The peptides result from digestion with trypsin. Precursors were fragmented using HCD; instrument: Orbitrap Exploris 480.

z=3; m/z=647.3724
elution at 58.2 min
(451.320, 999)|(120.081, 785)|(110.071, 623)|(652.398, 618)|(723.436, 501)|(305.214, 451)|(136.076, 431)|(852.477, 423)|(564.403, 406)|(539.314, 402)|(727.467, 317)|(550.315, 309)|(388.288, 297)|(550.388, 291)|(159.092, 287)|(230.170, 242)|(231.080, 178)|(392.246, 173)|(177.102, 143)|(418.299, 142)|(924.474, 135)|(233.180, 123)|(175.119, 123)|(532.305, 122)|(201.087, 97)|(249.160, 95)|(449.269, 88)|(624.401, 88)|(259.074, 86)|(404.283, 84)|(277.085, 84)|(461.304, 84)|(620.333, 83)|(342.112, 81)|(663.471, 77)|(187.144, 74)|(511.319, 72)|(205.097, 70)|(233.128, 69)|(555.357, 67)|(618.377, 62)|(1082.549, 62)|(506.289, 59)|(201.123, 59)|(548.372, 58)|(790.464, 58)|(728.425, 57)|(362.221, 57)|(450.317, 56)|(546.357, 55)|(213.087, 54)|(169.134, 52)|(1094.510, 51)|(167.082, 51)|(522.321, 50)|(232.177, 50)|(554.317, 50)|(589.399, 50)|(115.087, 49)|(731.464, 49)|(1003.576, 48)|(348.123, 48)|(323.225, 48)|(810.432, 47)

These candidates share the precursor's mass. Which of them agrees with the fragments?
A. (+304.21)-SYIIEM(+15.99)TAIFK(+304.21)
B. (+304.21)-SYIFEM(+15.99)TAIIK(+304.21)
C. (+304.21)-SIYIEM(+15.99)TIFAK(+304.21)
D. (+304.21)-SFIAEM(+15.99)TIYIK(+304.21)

D
b and y ions matched to peaks: 2 for A, 3 for B, 2 for C and 8 for D.

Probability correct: 0.99
Ions assigned:
- immonium F, 120.081
- immonium Y, 136.076
- internal AE, 201.087
- internal EM(+15.99)-H2O, 259.074
- internal EM(+15.99), 277.085
- whole tag, 305.214
- internal AEM(+15.99), 348.123
- b1, 392.246
- y1, 451.320
- a2, 511.319
- b2, 539.314
- y2, 564.403
- a3, 624.401
- b3, 652.398
- b4, 723.436
- y3, 727.467
- b5, 852.477
- b7-H2O, 1082.549